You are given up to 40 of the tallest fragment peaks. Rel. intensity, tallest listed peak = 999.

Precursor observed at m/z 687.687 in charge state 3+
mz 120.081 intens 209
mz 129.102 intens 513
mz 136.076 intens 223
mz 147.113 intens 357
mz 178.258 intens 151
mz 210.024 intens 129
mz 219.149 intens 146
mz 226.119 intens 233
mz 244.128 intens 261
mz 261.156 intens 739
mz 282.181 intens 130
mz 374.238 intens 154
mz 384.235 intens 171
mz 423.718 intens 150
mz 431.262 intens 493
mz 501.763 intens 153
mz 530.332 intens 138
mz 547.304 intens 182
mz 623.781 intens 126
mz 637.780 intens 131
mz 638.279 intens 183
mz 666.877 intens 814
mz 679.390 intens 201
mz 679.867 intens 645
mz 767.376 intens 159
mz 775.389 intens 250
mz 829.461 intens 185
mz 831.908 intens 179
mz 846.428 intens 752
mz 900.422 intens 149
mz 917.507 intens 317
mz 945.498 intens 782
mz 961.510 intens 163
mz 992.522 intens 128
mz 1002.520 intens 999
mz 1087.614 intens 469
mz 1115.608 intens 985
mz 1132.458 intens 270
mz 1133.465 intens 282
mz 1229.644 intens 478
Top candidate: VSLVELC(cam)DGQADLASKVEK
Assignment confidence: 60%
Peaks accounted for:
mz 120.081 intens 209 [unknown]
mz 129.102 intens 513 [y(1)-H2O+]
mz 136.076 intens 223 [unknown]
mz 147.113 intens 357 [y(1)+]
mz 178.258 intens 151 [unknown]
mz 210.024 intens 129 [unknown]
mz 219.149 intens 146 [unknown]
mz 226.119 intens 233 [unknown]
mz 244.128 intens 261 [unknown]
mz 261.156 intens 739 [unknown]
mz 282.181 intens 130 [b(3)-H2O+]
mz 374.238 intens 154 [unknown]
mz 384.235 intens 171 [unknown]
mz 423.718 intens 150 [unknown]
mz 431.262 intens 493 [unknown]
mz 501.763 intens 153 [unknown]
mz 530.332 intens 138 [unknown]
mz 547.304 intens 182 [unknown]
mz 623.781 intens 126 [unknown]
mz 637.780 intens 131 [unknown]
mz 638.279 intens 183 [unknown]
mz 666.877 intens 814 [unknown]
mz 679.390 intens 201 [unknown]
mz 679.867 intens 645 [unknown]
mz 767.376 intens 159 [y(14)++]
mz 775.389 intens 250 [unknown]
mz 829.461 intens 185 [unknown]
mz 831.908 intens 179 [y(15)++]
mz 846.428 intens 752 [unknown]
mz 900.422 intens 149 [unknown]
mz 917.507 intens 317 [unknown]
mz 945.498 intens 782 [unknown]
mz 961.510 intens 163 [unknown]
mz 992.522 intens 128 [unknown]
mz 1002.520 intens 999 [unknown]
mz 1087.614 intens 469 [unknown]
mz 1115.608 intens 985 [unknown]
mz 1132.458 intens 270 [unknown]
mz 1133.465 intens 282 [unknown]
mz 1229.644 intens 478 [unknown]

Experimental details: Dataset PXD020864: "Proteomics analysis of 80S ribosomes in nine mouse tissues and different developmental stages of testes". The sample material stems from Mus musculus. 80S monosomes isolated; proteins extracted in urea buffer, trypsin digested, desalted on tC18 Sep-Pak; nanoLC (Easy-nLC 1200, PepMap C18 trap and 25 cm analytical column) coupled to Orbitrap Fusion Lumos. Sample details: material: kidney; time: adult; extract: 80S ribosome (monosome) proteins. Digestion protease: trypsin. Measured on Orbitrap Fusion Lumos (HCD).